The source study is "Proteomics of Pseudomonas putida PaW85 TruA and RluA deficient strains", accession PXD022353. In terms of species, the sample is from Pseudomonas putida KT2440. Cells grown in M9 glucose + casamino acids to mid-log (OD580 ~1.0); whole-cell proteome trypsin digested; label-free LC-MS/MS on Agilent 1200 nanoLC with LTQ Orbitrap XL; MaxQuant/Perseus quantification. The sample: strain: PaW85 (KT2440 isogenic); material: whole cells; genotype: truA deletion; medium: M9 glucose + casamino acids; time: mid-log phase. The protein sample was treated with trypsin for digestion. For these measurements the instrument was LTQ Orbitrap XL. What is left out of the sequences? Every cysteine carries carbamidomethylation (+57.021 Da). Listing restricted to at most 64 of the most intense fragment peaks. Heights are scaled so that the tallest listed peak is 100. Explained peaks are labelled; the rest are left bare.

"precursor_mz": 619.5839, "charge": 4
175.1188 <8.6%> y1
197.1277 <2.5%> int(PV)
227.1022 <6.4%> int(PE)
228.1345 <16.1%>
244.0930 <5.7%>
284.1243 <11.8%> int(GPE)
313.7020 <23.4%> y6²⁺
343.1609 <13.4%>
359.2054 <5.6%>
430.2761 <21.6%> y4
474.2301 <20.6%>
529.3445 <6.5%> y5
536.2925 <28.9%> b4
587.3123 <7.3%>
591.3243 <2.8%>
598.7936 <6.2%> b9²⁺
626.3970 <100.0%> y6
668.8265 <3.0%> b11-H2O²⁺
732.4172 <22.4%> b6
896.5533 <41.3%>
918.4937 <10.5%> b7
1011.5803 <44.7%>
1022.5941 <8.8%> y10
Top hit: RHEIPVWYDASVGPELPVLAAR - high
Mods: none
Formula: C114H175N31O31
Precursor mass error: -0.2 ppm
Backbone bonds with an ion: 9 of 21
Source protein: Allophanate hydrolase subunit (ybgJ, Q88E90)
Location: 87-108
Protein's organism: Pseudomonas putida
Neutral mass: 2474.306 Da